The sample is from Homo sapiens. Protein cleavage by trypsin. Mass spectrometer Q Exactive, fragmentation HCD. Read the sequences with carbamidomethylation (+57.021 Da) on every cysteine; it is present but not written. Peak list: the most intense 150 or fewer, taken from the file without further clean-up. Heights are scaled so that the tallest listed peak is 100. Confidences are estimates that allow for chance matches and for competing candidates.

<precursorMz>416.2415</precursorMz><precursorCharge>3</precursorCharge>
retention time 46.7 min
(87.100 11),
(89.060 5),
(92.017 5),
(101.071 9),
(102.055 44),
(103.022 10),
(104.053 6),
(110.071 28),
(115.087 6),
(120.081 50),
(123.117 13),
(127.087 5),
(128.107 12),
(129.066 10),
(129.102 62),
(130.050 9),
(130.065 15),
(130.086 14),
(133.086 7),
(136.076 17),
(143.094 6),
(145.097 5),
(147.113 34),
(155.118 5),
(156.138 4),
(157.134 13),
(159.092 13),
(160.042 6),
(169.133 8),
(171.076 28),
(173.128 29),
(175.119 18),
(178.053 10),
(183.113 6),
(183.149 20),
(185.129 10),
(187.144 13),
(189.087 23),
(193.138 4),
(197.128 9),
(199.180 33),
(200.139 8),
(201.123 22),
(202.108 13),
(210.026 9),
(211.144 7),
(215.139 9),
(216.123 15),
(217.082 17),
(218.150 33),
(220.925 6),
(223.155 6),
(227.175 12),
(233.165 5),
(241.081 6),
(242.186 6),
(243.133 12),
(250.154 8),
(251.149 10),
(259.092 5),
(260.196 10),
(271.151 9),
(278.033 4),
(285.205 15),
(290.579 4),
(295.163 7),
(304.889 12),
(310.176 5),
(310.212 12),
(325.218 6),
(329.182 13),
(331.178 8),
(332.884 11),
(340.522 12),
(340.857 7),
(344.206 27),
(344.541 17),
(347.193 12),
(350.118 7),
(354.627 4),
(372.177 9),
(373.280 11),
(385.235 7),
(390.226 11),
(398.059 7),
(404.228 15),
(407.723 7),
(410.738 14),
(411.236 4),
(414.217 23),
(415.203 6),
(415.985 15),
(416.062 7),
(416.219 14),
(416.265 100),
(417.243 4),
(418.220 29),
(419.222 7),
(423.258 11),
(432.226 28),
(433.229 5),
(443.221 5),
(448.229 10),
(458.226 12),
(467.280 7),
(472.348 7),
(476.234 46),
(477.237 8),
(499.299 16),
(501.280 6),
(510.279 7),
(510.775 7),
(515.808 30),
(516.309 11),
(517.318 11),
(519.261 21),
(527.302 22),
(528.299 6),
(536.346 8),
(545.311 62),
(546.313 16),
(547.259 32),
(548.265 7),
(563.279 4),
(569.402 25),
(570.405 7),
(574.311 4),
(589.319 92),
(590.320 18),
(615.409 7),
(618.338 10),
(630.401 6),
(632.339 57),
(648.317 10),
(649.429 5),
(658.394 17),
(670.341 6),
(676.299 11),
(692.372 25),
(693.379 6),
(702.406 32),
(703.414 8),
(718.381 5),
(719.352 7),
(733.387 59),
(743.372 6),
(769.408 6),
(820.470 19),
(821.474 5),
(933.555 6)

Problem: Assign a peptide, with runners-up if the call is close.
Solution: KAMTILLEEAK (prob. 0.99)

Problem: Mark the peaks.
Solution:
  102.055 immonium E
  104.053 immonium M
  129.102 y1-H2O
  130.086 y1-NH3
  147.113 y1
  183.113 b2-NH3
  200.139 b2
  201.123 y2-NH3
  218.150 y2
  295.163 y5(2+)
  329.182 y3-H2O
  331.178 b3
  347.193 y3
  372.177 LEE internal
  414.217 b4-H2O
  432.226 b4
  433.229 b4 13C
  458.226 y4-H2O
  476.234 y4
  477.237 y4 13C
  517.318 a5
  527.302 b5-H2O
  545.311 b5
  546.313 b5 13C
  589.319 y5
  590.320 y5 13C
  630.401 a6
  658.394 b6
  702.406 y6
  703.414 y6 13C

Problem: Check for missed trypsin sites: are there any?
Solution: 1 missed, following K1.

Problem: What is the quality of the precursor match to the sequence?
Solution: The error is +1.9 ppm, given a calculated m/z of 416.2407.

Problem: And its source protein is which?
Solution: Double-stranded RNA-specific adenosine deaminase (ADAR, P55265), residues 564 to 574.

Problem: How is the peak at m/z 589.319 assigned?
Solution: The peak at m/z 589.319 is assigned to y5, which represents the last 5 residues (LEEAK), charge 1+.